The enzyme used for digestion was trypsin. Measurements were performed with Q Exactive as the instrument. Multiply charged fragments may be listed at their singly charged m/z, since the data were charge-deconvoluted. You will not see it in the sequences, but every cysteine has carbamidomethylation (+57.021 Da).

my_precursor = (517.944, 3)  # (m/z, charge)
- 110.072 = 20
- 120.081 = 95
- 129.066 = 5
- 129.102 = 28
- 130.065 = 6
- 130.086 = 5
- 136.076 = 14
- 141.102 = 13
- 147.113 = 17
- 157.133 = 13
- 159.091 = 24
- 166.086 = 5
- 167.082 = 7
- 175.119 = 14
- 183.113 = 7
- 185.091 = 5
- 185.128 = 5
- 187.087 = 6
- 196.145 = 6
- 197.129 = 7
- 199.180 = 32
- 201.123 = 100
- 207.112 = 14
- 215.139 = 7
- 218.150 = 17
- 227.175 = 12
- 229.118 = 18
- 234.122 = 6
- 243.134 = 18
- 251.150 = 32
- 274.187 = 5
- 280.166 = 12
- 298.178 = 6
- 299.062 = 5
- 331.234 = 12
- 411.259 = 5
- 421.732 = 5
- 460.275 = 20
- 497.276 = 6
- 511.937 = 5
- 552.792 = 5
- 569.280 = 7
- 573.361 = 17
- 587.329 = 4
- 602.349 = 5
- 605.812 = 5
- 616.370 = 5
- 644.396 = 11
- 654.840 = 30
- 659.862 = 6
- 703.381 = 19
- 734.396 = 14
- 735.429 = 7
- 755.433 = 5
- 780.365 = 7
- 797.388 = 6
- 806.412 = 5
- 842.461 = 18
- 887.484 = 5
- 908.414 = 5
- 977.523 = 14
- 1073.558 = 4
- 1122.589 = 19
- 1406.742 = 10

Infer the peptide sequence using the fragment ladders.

At charge 3+, a precursor m/z of 517.944 gives a neutral mass of 1550.810 Da.

Starting from water plus a proton (19.018), the y series reads from the C-terminus:
y1 147.113: +128.095 = K
y2 218.150: +71.037 = A
y3 331.234: +113.084 = L/I
y4 460.275: +129.041 = E
y5 573.361: +113.086 = L/I
y6 644.396: +71.035 = A
y8 887.484: +243.088 = possibly D + Q, or E + N, or G + W (order not shown)
y9 1073.558: +186.074 = W
MH+ minus the last y ion: 478.26 = a gap, not read here

Series: b; read from: N-terminus; start: a proton (1.007):
b2 229.118: +228.111 = possibly D + L/I, or E + V, or M + P (order not shown)
b? 780.365: +551.247 = a gap, not read here
b? 908.414: +128.049 = Q

From b 229.118, y 1073.558 and the neutral mass: 250.15 = possibly H + L/I (order not shown)
From b 780.365, y 887.484 and the neutral mass: 115.02 = D

Result: (228.111 Da)(250.15 Da)WDQALELAK, incomplete where a mass is shown. I and L are not distinguished.

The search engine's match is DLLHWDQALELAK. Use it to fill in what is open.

DL weighs 228.111, for the gap of 228.111.
LH weighs 250.143, for the gap of 250.15.
Total: 1550.809 Da calculated, 1550.810 Da from the precursor.

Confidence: near certain
Fragment annotation: y1 +K = 147.113, y2 +A = 218.150, y3 +L = 331.234, y4 +E = 460.275, y5 +L = 573.361, y6 +A = 644.396, y8 +DQ = 887.484, y9 +W = 1073.558, y10²⁺ +H = 605.812, b2 +DL = 229.118, b6 = 780.365, b7 +Q = 908.414, y1-H2O = 129.102, y1-NH3 = 130.086, y7-NH3 = 755.433, a2 = 201.123, prec-H2O³⁺ = 511.937, imm(H) = 110.072, imm(W) = 159.091